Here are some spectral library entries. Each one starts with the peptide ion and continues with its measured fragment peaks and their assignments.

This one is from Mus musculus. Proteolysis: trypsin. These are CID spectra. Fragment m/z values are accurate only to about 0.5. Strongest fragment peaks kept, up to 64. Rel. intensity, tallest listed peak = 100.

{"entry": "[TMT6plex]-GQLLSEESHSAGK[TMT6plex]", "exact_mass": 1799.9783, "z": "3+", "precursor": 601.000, "productMz": [230.22, 361.24, 364.74, 376.12, 408.28, 414.77, 415.42, 433.19, 471.29, 472.94, 504.19, 505.18, 535.47, 548.38, 565.93, 572.98, 574.85, 576.70, 579.50, 580.43, 583.19, 584.29, 585.35, 587.20, 589.06, 590.13, 591.30, 592.36, 593.44, 595.03, 596.03, 605.56, 635.01, 635.81, 639.99, 641.01, 642.33, 646.58, 649.12, 649.85, 656.46, 675.98, 685.07, 719.00, 720.66, 721.41, 728.14, 729.03, 749.44, 755.45, 764.26, 786.54, 813.90, 815.24, 822.14, 822.93, 823.60, 824.39, 858.15, 986.28, 987.22, 1055.27, 1073.28, 1074.28], "y": [3, 3, 5, 4, 9, 6, 3, 16, 4, 3, 18, 5, 4, 8, 5, 2, 7, 3, 4, 14, 12, 3, 4, 3, 8, 3, 33, 19, 3, 100, 3, 3, 4, 4, 2, 4, 3, 2, 11, 13, 5, 11, 12, 3, 6, 6, 3, 3, 5, 5, 4, 2, 6, 4, 14, 6, 13, 3, 3, 6, 6, 4, 5, 5], "annotation": ["", "", "", "y1", "y6^2", "", "", "y2", "", "", "y3", "y3 13C", "", "", "", "", "", "", "", "y9^2", "", "", "", "", "", "", "y4", "", "", "p-18^3", "", "", "", "", "", "", "", "", "b10^2", "", "", "b11-18^2", "b11^2 or y11-18^2", "", "", "", "", "", "", "", "", "", "", "y6", "", "", "", "", "", "b7", "", "", "", ""]}
Probability: 0.99

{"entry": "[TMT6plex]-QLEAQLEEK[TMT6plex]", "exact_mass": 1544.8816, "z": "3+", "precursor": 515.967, "productMz": [200.11, 241.05, 243.09, 244.15, 259.08, 300.31, 308.96, 317.71, 336.34, 344.75, 365.38, 372.10, 373.33, 374.40, 376.16, 377.23, 400.46, 434.23, 438.02, 438.93, 443.07, 447.88, 456.03, 456.91, 471.23, 474.01, 481.35, 484.13, 485.92, 487.13, 487.91, 490.03, 491.05, 495.23, 498.43, 504.23, 505.15, 506.25, 507.48, 508.55, 510.05, 521.43, 571.24, 572.17, 577.16, 585.59, 586.29, 600.20, 601.18, 616.15, 617.16, 634.16, 635.18, 636.16, 671.19, 672.07, 699.22, 747.27, 748.37, 799.14, 800.19, 801.25, 912.30, 913.31], "y": [3, 2, 5, 2, 2, 2, 6, 10, 5, 1, 3, 2, 2, 22, 33, 8, 16, 3, 2, 2, 3, 2, 2, 100, 2, 4, 8, 2, 2, 1, 2, 4, 1, 4, 2, 6, 52, 16, 4, 2, 25, 17, 1, 1, 1, 23, 21, 9, 3, 3, 1, 30, 11, 2, 6, 2, 1, 5, 2, 28, 21, 3, 8, 6], "annotation": ["", "", "", "", "", "", "", "y3^2", "", "", "", "", "", "y4^2", "y1", "y1 13C", "b5^2", "", "", "", "a2", "", "", "b6^2", "b2", "", "", "", "", "", "", "", "", "", "", "", "y2", "y2 13C", "", "", "p-18^3", "b7^2", "", "", "", "b8^2", "", "b3", "b3 13C", "y3-18", "y3-18 13C", "y3", "y3 13C", "", "b4", "b4 13C", "", "y4", "y4 13C", "b5", "", "", "b6", "b6 13C"]}
Probability: 0.99

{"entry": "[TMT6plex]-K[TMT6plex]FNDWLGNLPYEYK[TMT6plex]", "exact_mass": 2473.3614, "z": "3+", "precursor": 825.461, "productMz": [376.35, 447.19, 465.04, 482.46, 539.30, 575.44, 623.46, 632.01, 660.14, 660.75, 668.18, 680.02, 717.22, 717.94, 725.55, 731.38, 760.09, 761.81, 765.34, 772.89, 774.14, 790.30, 790.96, 799.20, 803.17, 804.86, 806.19, 808.23, 809.50, 810.64, 813.04, 814.70, 816.64, 819.06, 819.94, 838.64, 857.04, 859.79, 889.33, 890.12, 893.47, 897.80, 928.40, 929.46, 930.40, 940.52, 963.48, 968.80, 970.35, 971.30, 1027.78, 1041.60, 1042.45, 1048.09, 1050.61, 1158.49, 1159.38, 1160.33, 1212.57, 1213.57, 1511.67, 1512.71, 1546.81, 1547.84], "y": [4, 3, 6, 20, 7, 7, 3, 14, 2, 3, 3, 4, 17, 15, 3, 3, 15, 3, 2, 7, 100, 3, 2, 4, 3, 6, 2, 3, 2, 3, 3, 4, 6, 2, 9, 3, 2, 2, 3, 3, 3, 3, 39, 23, 4, 3, 2, 7, 4, 11, 6, 3, 3, 3, 3, 3, 2, 2, 3, 4, 2, 2, 2, 3], "annotation": ["y1", "", "", "b4^2", "y2", "b5^2", "", "b6^2", "", "", "", "", "b8^2", "", "", "", "", "", "", "", "b9^2", "", "", "", "", "", "", "", "", "", "", "", "", "", "", "", "", "", "", "", "", "", "y5", "y5 13C", "", "", "b4", "", "", "", "", "y6", "", "", "", "", "", "", "y8", "", "y10", "y10 13C", "b9", ""]}
Probability: 0.99